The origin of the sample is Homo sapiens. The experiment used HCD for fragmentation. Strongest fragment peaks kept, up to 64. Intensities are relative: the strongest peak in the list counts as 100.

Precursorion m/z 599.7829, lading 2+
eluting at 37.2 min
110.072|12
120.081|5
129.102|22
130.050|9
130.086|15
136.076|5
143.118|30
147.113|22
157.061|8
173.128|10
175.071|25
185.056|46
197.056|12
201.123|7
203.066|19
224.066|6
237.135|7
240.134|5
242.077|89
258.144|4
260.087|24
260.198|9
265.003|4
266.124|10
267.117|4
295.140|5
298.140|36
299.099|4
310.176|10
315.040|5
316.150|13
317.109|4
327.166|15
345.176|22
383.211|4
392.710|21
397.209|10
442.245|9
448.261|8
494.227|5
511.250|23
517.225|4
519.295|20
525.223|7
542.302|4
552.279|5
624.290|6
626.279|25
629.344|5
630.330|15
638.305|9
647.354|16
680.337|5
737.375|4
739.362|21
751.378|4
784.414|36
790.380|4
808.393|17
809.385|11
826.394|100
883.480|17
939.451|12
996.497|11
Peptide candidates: {"DSGISLDNSYK": "firm, 99%"}
Modifications: none
Mass error: -0.1 ppm
Explained intensity: 60%
Protein: Caspase-3 (CASP3, P42574)
Protein positions: 28-38
Protein's organism: Homo sapiens
Interpreted peaks: 129.102: y1-H2O, 130.086: y1-NH3, 136.076: Y immonium, 147.113: y1, 173.128: IS-CO internal, 175.071: a2, 185.056: b2-H2O, 201.123: IS internal, 203.066: b2, 240.134: SGI-H2O internal, 242.077: b3-H2O, 258.144: SGI internal, 260.087: b3, 298.140: SLD-H2O internal, 299.099: DNS-H2O internal, 310.176: y2, 316.150: SLD internal, 317.109: DNS internal, 345.176: SGIS internal, 397.209: y3, 494.227: y4-NH3, 511.250: y4, 626.279: y5, 739.362: y6, 826.394: y7, 996.497: y9